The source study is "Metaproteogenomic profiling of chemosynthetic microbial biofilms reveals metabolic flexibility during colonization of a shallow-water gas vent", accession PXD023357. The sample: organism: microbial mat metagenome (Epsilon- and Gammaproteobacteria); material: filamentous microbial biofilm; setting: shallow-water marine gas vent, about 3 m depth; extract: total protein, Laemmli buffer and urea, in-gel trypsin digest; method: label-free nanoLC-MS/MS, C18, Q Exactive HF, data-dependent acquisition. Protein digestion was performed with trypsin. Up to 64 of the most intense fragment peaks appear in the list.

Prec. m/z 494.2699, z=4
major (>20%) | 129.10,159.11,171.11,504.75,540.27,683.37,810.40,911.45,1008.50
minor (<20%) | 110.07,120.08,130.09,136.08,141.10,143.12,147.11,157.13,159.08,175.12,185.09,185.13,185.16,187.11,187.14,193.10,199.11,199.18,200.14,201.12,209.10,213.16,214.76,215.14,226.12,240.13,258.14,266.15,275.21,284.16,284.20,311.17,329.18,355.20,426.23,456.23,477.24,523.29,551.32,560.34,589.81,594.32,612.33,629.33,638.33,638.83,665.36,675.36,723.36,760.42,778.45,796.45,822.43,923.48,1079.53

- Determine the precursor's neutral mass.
  1973.050 Da, from (m/z − 1.00728) × 4.

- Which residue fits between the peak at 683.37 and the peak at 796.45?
  Gap: 113.08 | Match: leucine or isoleucine (L/I) | Residue mass: 113.08

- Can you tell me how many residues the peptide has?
  Peptide length = 19 residues.

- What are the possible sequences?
  EKPSVAAIVAPTSGN[Deamidated]KFEK
Conf.: 0.98

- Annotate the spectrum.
  120.08 is imm F, 129.10 is y1-H2O+, 130.09 is y1-NH3+, 143.12 is int VA-CO, 147.11 is y1+, 157.13 is int AI-CO, 159.11 is int SV-CO, 171.11 is int VA, 185.09 is int PS, 185.13 is int AI, 185.16 is int IV-CO, 187.11 is int SV, 199.11 is int PT, 213.16 is int IV, 240.13 is b2-H2O+, 258.14 is b2+, 266.15 is int PSV-H2O, 284.16 is int PSV, 284.20 is int AIV, 329.18 is int SVAA, 355.20 is b3+, 426.23 is int PSVAA, 456.23 is y8++, 504.75 is y9++, 523.29 is b5-H2O+, 540.27 is y10++, 551.32 is y4+, 589.81 is y11++, 594.32 is b6-H2O+, 612.33 is b6+, 665.36 is b7-H2O+, 683.37 is b7+, 723.36 is y6+, 778.45 is b8-H2O+, 796.45 is b8+, 810.40 is y7+, 911.45 is y8+, 1008.50 is y9+, 1079.53 is y10+

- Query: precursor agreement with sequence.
  The error is +1.8 ppm relative to the theoretical m/z of 494.2690.